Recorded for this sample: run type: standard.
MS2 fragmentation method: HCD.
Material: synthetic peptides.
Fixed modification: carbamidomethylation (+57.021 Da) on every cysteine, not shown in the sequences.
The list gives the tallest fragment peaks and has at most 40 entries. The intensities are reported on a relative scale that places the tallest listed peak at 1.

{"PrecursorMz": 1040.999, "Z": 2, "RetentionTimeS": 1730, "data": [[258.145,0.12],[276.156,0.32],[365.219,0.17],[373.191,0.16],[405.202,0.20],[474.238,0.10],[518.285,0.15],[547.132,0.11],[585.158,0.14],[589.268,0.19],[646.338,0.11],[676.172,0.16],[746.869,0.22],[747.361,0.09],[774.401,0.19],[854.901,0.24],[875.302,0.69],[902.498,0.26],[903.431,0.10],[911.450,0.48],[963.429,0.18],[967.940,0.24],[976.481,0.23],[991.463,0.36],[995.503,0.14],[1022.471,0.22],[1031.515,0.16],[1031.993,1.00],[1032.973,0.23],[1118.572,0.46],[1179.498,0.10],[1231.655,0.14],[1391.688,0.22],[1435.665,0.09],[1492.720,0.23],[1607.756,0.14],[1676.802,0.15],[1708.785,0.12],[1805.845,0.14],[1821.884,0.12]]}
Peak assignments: 258.145 = y2-H2O; 276.156 = y2; 373.191 = b3; 405.202 = y3; 474.238 = b4; 518.285 = y4; 589.268 = b5; 646.338 = y5; 746.869 = y12++; 774.401 = y6; 854.901 = y14++; 902.498 = y7; 903.431 = b15++; 911.450 = y15++; 963.429 = b8; 967.940 = b16++; 991.463 = y16++; 1031.993 = precursor-H2O++; 1118.572 = y9; 1179.498 = b10; 1231.655 = y10; 1391.688 = y11; 1435.665 = b12; 1492.720 = y12; 1607.756 = y13; 1676.802 = b14; 1708.785 = y14; 1805.845 = b15; 1821.884 = y15
First choice: VCLTDTCISEKQQLEEK, secure, 99%
Mods: only the fixed ones
Calculated mass: 2079.9817 Da